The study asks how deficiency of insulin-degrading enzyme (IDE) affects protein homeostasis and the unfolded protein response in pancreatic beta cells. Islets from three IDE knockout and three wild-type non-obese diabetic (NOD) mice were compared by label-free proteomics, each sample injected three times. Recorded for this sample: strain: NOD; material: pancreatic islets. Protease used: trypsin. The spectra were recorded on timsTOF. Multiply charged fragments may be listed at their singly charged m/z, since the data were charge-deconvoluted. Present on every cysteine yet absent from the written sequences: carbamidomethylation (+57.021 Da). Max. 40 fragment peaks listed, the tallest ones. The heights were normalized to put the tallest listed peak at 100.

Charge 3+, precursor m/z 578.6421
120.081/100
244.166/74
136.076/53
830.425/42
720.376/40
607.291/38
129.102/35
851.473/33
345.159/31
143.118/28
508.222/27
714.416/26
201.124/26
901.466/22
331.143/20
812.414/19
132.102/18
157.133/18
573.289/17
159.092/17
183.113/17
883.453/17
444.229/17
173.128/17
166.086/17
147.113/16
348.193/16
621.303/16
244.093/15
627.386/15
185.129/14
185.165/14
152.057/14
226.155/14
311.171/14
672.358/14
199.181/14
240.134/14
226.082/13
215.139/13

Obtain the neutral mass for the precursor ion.
The value is 1732.904 Da, the product of (m/z − 1.00728) and 3.

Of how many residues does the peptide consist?
Its length is 16 residues.

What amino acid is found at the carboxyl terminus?
K, lysine.

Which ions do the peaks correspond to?
y1 147.113 | y2 244.166 | y5 573.289 | y6 672.358 | y8 830.425 | y9 901.466 | b3 331.143 | b4 444.229 | b5 607.291 | b6 720.376 | y1-H2O 129.102 | y2-H2O 226.155 | y8-H2O 812.414 | y9-H2O 883.453 | internal CAL 345.159 | internal ALY 348.193 | internal CALY 508.222 | Imm-Y 136.076

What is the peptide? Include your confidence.
VCALYILAGTVDDVPK - near certain